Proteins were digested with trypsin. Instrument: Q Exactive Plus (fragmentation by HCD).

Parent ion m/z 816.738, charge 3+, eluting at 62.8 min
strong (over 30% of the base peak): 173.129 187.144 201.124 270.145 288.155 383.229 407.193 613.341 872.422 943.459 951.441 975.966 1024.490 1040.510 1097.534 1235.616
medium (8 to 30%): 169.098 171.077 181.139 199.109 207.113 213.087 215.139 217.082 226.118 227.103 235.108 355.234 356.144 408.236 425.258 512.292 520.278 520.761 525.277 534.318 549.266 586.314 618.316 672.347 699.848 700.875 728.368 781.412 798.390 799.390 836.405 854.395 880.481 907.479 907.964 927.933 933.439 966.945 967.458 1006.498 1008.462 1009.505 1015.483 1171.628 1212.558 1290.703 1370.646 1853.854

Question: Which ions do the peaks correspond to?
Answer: 173.129 [a2], 270.145 [b3-H2O], 872.422 [y8], 201.124 [b2], 1097.534 [y11], 288.155 [b3], 1024.490 [y21++], 975.966 [y20++], 1040.510 [y10], 943.459 [y9], 613.341 [y5], 383.229 [b4-H2O], 407.193 [int. PPPD], 520.761 [y10++], 967.458 [y20-NH3++], 1015.483 [y21-H2O++], 425.258 [y3], 1212.558 [y12], 728.368 [y6], 520.278 [int. PPPDL], 512.292 [y4], 213.087 [int. PD], 217.082 [int. TD], 181.139 [y1], 1853.854 [y19], 549.266 [y11++], 408.236 [y3-NH3], 226.118 [int. GPA], 169.098 [int. PA]

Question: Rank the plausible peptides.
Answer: TVSLPPPDLGTGTDGPAGSDTSPFR[+6.0201] - 99%